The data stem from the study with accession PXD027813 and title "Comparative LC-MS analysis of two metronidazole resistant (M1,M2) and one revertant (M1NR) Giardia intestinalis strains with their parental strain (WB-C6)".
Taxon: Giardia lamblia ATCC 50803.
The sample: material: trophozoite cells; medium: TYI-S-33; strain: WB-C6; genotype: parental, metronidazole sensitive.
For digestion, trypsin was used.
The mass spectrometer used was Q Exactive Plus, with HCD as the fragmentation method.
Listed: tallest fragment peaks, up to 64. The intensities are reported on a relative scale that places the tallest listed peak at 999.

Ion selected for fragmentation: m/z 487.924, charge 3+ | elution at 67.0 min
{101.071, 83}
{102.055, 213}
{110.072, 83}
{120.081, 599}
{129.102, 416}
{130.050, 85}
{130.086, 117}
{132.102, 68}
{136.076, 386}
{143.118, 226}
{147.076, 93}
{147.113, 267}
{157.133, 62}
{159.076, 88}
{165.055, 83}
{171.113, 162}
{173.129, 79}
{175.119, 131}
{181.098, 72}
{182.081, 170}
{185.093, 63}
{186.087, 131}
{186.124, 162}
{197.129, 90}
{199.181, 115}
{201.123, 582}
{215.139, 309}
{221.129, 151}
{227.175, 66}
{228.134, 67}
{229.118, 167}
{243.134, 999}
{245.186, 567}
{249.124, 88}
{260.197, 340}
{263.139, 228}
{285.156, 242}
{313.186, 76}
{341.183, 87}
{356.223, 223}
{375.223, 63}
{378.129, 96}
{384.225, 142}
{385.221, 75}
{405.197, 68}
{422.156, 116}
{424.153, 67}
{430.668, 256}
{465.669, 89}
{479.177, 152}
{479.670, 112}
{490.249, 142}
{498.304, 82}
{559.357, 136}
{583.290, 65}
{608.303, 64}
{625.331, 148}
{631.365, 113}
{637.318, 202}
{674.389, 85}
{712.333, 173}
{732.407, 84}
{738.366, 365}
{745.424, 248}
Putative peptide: VANVPSGVTFDDIK, 99%
Modified residues: none
Formula: C65H104N16O22
Intensity explained: 34%
Cleavages seen: 10 of 13
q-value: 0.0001
Source protein: Uncharacterized protein (GL50803_0021628, A8BHN6)
Residues: 305-318
Precursor neutral mass: 1460.750 Da
Assigned peaks:
120.081 immonium F
129.102 y1-H2O
130.086 y1-NH3
143.118 a2
147.113 y1
171.113 b2
260.197 y2
285.156 b3
341.183 int. VPSG
375.223 y3
378.129 int. FDD
384.225 b4
479.177 int. TFDD
490.249 y4
608.303 b7-NH3
625.331 b7
637.318 y5
738.366 y6